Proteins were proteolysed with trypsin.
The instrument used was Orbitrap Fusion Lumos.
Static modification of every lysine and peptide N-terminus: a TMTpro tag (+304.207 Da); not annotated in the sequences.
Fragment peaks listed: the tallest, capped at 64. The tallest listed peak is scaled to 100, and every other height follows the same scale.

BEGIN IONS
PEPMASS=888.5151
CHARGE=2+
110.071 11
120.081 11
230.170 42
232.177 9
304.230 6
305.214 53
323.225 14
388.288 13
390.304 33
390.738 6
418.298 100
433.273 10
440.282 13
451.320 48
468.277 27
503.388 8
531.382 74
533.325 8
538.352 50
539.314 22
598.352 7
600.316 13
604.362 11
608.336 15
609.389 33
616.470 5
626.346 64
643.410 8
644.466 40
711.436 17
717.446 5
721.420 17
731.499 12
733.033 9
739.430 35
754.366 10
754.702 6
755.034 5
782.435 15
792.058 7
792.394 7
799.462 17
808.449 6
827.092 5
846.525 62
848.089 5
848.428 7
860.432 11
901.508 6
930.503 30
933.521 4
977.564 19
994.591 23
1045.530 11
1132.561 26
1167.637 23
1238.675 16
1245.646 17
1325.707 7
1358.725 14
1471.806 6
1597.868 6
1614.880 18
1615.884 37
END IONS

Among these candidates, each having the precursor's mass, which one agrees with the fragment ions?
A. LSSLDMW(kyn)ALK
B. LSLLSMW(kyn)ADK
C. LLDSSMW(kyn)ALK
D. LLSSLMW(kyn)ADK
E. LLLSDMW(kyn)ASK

Best fit: E
Matched b and y ions: 4 for A, 6 for B, 6 for C, 6 for D and 18 for E.

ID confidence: probable, 90%
Fragment annotation:
418.30	b1
531.38	b2
846.53	b5
305.21	cleaved tag
538.35	y2
451.32	y1
644.47	b3
390.30	a1
609.39	y3
930.50	y5
1132.56	y7
1167.64	b7
977.56	b6
1245.65	y8
799.46	y4
1238.68	b8
782.44	y4-NH3
1358.73	y9
731.50	b4
1045.53	y6
503.39	a2
1325.71	b9
616.47	a3